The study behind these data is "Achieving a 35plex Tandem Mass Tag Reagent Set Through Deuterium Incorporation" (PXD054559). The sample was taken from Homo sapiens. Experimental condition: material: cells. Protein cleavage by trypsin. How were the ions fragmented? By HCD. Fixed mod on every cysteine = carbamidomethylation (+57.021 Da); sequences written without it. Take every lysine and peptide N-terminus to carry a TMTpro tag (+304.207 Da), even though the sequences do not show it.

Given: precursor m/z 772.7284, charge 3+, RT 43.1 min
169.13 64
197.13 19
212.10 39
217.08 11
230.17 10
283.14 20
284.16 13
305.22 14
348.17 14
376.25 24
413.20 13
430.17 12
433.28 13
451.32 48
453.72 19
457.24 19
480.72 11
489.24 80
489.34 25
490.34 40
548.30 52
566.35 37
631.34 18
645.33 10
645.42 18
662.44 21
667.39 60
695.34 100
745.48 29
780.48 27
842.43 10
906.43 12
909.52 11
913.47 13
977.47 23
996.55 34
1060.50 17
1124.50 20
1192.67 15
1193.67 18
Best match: QDM(+15.99)PNAM(+15.99)PVSELTDK
Est. probability: 99%
Close rivals: none
PTMs: oxidation on M3 and oxidation on M7 | Elemental formula: C85[13C]14H164N20[15N]4O34S2 | Calculated monoisotopic mass: 2315.1634 Da | Error: -0.0 ppm | Share of listed intensity explained: 70% | Species: Homo sapiens | Measured neutral mass: 2315.163 Da
Interpreted peaks:
169.13 64 internal PV-CO
197.13 19 internal PV
212.10 39 internal PN
217.08 11 internal SE
230.17 10 ?
283.14 20 internal PNA
284.16 13 internal PVS
305.22 14 whole tag
348.17 14 ?
376.25 24 ?
413.20 13 internal PVSE
430.17 12 internal M(+15.99)PNA
433.28 13 b1
451.32 48 y1
453.72 19 ?
457.24 19 ?
480.72 11 ?
489.24 80 ?
489.34 25 ?
490.34 40 ?
548.30 52 b2
566.35 37 y2
631.34 18 b3-CH4SO
645.33 10 ?
645.42 18 ?
662.44 21 ?
667.39 60 y3
695.34 100 b3
745.48 29 ?
780.48 27 y4
842.43 10 b5-CH4SO
906.43 12 b5
909.52 11 y5
913.47 13 b6-CH4SO
977.47 23 b6
996.55 34 y6
1060.50 17 b7-CH4SO
1124.50 20 b7
1192.67 15 y8
1193.67 18 y8 iso1